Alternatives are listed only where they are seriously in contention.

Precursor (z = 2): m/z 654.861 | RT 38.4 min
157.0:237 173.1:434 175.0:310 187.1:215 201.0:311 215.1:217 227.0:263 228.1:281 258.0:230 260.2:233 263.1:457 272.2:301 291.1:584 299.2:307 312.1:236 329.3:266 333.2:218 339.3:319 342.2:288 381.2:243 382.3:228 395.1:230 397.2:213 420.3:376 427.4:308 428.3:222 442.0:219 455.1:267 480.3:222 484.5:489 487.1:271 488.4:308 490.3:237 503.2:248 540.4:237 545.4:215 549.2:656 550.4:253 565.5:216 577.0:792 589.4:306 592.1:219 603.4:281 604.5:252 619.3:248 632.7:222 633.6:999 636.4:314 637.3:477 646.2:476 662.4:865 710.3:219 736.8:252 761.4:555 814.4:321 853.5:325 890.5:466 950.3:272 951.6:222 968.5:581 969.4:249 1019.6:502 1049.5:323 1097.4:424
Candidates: {"[Carbamyl]-IALDHIDEVIK": 0.75}
Neutral mass: 1307.707 Da
Peaks accounted for:
- y10++, 577.0
- y8, 968.5
- parent-H2O++, 646.2
- y7, 853.5
- b9, 1049.5
- y7++, 427.4
- y4, 488.4
- y3-NH3, 342.2
- y5, 603.4
- b2, 228.1
- b8, 950.3
- y8 isotope, 969.4
- b1, 157.0
- y2, 260.2

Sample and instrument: Recorded for this sample: organism: enrichment culture (Acetobacterium wieringae and Comamonas sp.); material: cells; medium: H2/bicarbonate minimal medium; treatment: no isoprene; time: 10 days. The proteins were cleaved with trypsin. Mass spectrometer Orbitrap Fusion Lumos, fragmentation HCD. Fragment m/z values are accurate only to about 0.5.